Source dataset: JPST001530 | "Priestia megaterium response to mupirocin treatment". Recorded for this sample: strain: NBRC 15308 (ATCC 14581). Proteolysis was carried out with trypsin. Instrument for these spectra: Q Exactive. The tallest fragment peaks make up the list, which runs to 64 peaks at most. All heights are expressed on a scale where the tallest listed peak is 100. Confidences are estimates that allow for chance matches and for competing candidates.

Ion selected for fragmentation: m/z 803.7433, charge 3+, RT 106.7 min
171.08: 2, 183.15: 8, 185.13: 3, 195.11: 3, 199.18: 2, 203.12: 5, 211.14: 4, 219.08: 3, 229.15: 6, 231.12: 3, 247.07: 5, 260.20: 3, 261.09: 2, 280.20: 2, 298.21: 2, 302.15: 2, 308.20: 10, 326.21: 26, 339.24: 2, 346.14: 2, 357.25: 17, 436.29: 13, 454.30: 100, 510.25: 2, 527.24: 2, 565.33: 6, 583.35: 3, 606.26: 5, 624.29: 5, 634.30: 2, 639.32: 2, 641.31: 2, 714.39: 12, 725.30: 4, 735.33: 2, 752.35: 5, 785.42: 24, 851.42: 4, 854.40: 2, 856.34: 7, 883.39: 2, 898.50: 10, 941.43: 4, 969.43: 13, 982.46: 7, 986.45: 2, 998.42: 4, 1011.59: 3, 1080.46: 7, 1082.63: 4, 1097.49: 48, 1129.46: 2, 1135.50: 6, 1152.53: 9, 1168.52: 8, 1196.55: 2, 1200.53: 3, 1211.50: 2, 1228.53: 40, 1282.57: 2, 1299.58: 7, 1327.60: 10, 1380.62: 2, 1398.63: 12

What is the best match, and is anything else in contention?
{"DMVQNHMLQMVALLAMEPPIK": "confident, 99%"}

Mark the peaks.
{"int. PI-CO": 183.15, "int. AL": 185.13, "int. PP": 195.11, "int. MV-CO": 203.12, "int. PI": 211.14, "a2": 219.08, "int. MV": 231.12, "b2": 247.07, "y2": 260.20, "int. ME": 261.09, "int. ALL": 298.21, "int. MVA": 302.15, "int. PPI": 308.20, "y3-H2O": 339.24, "b3": 346.14, "y3": 357.25, "y4-H2O": 436.29, "y4": 454.30, "int. HMLQ": 510.25, "y5-H2O": 565.33, "y5": 583.35, "b10-NH3^2": 606.26, "y6": 714.39, "b6": 725.30, "y7": 785.42, "b7": 856.34, "y8": 898.50, "a8": 941.43, "b8": 969.43, "y9": 1011.59, "b9-NH3": 1080.46, "y10": 1082.63, "b9": 1097.49, "a10": 1200.53, "b10-NH3": 1211.50, "b10": 1228.53, "b11": 1327.60, "b12-H2O": 1380.62, "b12": 1398.63}

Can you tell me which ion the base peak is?
The m/z 454.30 peak is y4, meaning the last 4 residues (PPIK), charge 1+.

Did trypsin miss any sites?
Count: 0.

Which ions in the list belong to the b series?
b2, b3, b6, b7, b8, b9, b10, b11 and b12.